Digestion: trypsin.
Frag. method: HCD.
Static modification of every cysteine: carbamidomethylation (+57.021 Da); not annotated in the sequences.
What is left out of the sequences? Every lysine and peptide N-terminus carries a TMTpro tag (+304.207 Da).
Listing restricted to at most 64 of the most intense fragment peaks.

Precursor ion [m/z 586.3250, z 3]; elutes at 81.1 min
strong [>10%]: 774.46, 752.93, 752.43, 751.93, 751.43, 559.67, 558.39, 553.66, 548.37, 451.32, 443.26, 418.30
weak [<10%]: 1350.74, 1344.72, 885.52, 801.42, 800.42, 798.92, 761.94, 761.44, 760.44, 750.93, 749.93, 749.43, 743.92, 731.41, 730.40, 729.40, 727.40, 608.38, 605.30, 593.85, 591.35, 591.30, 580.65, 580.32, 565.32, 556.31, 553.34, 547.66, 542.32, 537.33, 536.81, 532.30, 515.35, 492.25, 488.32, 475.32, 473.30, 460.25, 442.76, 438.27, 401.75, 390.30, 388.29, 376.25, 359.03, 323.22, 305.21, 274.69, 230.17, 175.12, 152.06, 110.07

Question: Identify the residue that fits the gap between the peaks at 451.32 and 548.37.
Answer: The separation is 97.05, consistent with proline (P) at residue mass 97.05.

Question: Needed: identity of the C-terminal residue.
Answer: That is lysine (K).

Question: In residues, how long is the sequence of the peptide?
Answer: 9 residues in total.

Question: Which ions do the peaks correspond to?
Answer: 274.69 = y2++, 305.21 = cleaved tag, 401.75 = b4++, 443.26 = b5-H3PO4++, 451.32 = y1+, 492.25 = b5++, 548.37 = y2+, 553.66 = prec-H3PO4+++, 556.31 = b7-H3PO4++, 580.32 = prec-H2O+++, 580.65 = prec-NH3+++, 591.35 = b2-NH3+, 605.30 = b7++, 608.38 = b2+, 774.46 = y4+, 885.52 = b5-H3PO4+

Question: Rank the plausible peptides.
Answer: FRPPT(ph)PEPK - confident

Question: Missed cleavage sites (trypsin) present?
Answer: The peptide contains none.

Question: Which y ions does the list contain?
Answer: y1, y2 and y4.